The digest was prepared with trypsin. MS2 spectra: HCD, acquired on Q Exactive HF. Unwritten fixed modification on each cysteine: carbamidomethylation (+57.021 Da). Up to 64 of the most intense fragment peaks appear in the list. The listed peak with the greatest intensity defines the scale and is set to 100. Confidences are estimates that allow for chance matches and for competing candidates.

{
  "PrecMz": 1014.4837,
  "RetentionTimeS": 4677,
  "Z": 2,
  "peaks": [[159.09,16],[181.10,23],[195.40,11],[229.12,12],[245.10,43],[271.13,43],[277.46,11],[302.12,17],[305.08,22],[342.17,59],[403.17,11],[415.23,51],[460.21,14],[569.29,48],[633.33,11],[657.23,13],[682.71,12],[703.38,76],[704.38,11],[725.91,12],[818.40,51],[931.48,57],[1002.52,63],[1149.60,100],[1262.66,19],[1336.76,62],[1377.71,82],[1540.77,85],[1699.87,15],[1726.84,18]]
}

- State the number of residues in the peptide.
  Peptide length = 18 residues.

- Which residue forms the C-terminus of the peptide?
  It is arginine (R).

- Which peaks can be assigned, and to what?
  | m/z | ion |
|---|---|
| 703.38 | y7 |
| 818.40 | y8 |
| 931.48 | y9 |
| 1002.52 | y10 |
| 1149.60 | y11 |
| 1262.66 | y12 |
| 1377.71 | y13 |
| 1540.77 | y14 |
| 1726.84 | y15 |
| 245.10 | b2 |
| 302.12 | b3 |
| 181.10 | b2-CH4SO |
| 229.12 | DI internal |
| 159.09 | imm(W) |

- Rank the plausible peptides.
  - M[Oxidation]PGWYDIFAIDGSAEALR (good)

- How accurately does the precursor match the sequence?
  Calculation gives m/z 1014.4802, hence an error of +3.4 ppm.

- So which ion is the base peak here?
  m/z 1149.60 represents y11, namely the last 11 residues (FAIDGSAEALR), charge 1+.

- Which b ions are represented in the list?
  b2 and b3.